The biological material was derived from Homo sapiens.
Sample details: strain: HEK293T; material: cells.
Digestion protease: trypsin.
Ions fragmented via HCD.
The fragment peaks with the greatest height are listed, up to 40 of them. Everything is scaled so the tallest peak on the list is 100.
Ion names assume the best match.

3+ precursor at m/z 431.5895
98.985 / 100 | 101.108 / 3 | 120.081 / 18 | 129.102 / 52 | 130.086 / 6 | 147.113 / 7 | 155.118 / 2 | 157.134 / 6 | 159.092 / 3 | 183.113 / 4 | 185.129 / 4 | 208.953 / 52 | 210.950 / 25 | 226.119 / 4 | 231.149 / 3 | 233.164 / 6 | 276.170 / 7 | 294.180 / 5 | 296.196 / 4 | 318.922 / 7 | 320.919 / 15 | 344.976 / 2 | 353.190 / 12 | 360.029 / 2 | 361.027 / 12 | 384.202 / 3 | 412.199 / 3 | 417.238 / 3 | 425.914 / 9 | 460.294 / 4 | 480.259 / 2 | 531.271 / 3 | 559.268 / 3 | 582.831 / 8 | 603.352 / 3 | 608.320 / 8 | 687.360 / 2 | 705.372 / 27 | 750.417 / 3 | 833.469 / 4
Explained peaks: 147.113 [y1+ +K] | 294.180 [y2+ +F] | 480.259 [y3+ +W] | 608.320 [y5+ +GA] | 705.372 [y6+ +P] | 353.190 [y6++] | 833.469 [y7+ +K] | 417.238 [y7++] | 582.831 [y10++ +ALF] | 460.294 [b4+] | 129.102 [y1-H2O+] | 130.086 [y1-NH3+] | 276.170 [y2-H2O+] | 183.113 [b2-NH3+] | 296.196 [b3-NH3+] | 101.108 [a1+] | 425.914 [precursor-NH3+++] | 226.119 [internal PGA] | 412.199 [internal PGAW] | 559.268 [internal PGAWF] | 120.081 [imm(F)] | 159.092 [imm(W)]
Possible identities:
* KALFKPGAWFK (prob. 0.99)
Formula: C66H97N15O12 | Error: +2.0 ppm | Intensity explained: 44% | Organism: Homo sapiens | Observed mass: 1291.747 Da